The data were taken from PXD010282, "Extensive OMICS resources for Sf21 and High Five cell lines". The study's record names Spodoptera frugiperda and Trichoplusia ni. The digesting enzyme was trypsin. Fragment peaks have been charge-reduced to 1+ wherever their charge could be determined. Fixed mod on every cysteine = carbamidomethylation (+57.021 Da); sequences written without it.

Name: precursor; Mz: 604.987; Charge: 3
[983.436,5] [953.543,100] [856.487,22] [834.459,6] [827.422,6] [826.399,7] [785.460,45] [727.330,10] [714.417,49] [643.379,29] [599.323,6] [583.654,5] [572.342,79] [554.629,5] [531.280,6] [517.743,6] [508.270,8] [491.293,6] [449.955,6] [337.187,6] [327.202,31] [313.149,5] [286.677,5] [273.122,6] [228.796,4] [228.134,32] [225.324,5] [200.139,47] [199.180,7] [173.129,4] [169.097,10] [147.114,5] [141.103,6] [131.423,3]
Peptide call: NLVSGGASSSPAAAAPSGALK
ID confidence: 0.99
Modified residues: none; Chemical formula: C76H129N23O28; Monoisotopic mass: 1811.9377 Da; Bonds covered: 10 of 20; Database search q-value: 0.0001; Source protein: Peroxisomal multifunctional enzyme type 2 (LOC113504311, A0A7E5WQC5); Taxon: Trichoplusia ni; Neutral mass: 1811.939 Da
Assigned peaks:
147.11 y1
572.34 y6
286.68 y6^2
643.38 y7
714.42 y8
785.46 y9
856.49 y10
953.54 y11
228.13 b2
327.20 b3
599.32 b7
200.14 a2
141.10 internal PA-CO
169.10 internal PA
273.12 internal SGGA
313.15 internal APSG